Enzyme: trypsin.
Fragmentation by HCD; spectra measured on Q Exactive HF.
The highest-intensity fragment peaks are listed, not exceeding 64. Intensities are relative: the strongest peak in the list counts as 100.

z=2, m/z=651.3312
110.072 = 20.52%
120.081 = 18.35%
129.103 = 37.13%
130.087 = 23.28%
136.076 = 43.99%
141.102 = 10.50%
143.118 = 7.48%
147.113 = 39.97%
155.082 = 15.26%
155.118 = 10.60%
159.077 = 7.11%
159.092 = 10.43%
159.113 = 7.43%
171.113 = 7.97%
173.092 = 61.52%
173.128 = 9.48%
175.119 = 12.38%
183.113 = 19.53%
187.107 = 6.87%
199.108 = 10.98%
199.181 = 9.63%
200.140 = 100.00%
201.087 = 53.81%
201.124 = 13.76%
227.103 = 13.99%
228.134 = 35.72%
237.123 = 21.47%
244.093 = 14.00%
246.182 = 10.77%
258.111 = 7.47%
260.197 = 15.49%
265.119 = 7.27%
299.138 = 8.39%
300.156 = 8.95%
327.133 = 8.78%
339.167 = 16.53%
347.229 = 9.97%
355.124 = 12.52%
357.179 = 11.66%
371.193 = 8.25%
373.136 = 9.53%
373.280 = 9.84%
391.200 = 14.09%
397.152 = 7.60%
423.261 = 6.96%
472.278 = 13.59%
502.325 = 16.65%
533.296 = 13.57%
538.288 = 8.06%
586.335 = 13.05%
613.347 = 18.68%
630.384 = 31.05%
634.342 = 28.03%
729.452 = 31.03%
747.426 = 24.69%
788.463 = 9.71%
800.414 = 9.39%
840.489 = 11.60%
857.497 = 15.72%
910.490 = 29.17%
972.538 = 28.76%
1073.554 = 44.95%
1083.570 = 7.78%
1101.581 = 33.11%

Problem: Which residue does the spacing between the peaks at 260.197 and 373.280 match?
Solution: Observed difference: 113.083. Matching residue: leucine or isoleucine (L/I). Residue mass: 113.084.

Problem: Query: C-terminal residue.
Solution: K = lysine.

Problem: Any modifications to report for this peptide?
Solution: No modification to report.

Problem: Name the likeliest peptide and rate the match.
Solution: AEEDQVQELLK
Match probability: 0.99

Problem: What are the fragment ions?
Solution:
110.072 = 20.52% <unassigned>
120.081 = 18.35% <unassigned>
129.103 = 37.13% <y1-H2O>
130.087 = 23.28% <y1-NH3>
136.076 = 43.99% <unassigned>
141.102 = 10.50% <unassigned>
143.118 = 7.48% <unassigned>
147.113 = 39.97% <y1>
155.082 = 15.26% <unassigned>
155.118 = 10.60% <unassigned>
159.077 = 7.11% <unassigned>
159.092 = 10.43% <unassigned>
159.113 = 7.43% <unassigned>
171.113 = 7.97% <unassigned>
173.092 = 61.52% <a2>
173.128 = 9.48% <unassigned>
175.119 = 12.38% <unassigned>
183.113 = 19.53% <unassigned>
187.107 = 6.87% <unassigned>
199.108 = 10.98% <unassigned>
199.181 = 9.63% <unassigned>
200.140 = 100.00% <unassigned>
201.087 = 53.81% <b2>
201.124 = 13.76% <unassigned>
227.103 = 13.99% <unassigned>
228.134 = 35.72% <unassigned>
237.123 = 21.47% <unassigned>
244.093 = 14.00% <unassigned>
246.182 = 10.77% <unassigned>
258.111 = 7.47% <unassigned>
260.197 = 15.49% <y2>
265.119 = 7.27% <unassigned>
299.138 = 8.39% <unassigned>
300.156 = 8.95% <unassigned>
327.133 = 8.78% <unassigned>
339.167 = 16.53% <internal VQE-H2O>
347.229 = 9.97% <unassigned>
355.124 = 12.52% <internal EDQ-H2O>
357.179 = 11.66% <internal VQE>
371.193 = 8.25% <internal QEL>
373.136 = 9.53% <internal EDQ>
373.280 = 9.84% <y3>
391.200 = 14.09% <unassigned>
397.152 = 7.60% <unassigned>
423.261 = 6.96% <unassigned>
472.278 = 13.59% <unassigned>
502.325 = 16.65% <y4>
533.296 = 13.57% <unassigned>
538.288 = 8.06% <unassigned>
586.335 = 13.05% <unassigned>
613.347 = 18.68% <unassigned>
630.384 = 31.05% <y5>
634.342 = 28.03% <unassigned>
729.452 = 31.03% <y6>
747.426 = 24.69% <unassigned>
788.463 = 9.71% <unassigned>
800.414 = 9.39% <unassigned>
840.489 = 11.60% <y7-NH3>
857.497 = 15.72% <unassigned>
910.490 = 29.17% <unassigned>
972.538 = 28.76% <y8>
1073.554 = 44.95% <unassigned>
1083.570 = 7.78% <y9-H2O>
1101.581 = 33.11% <y9>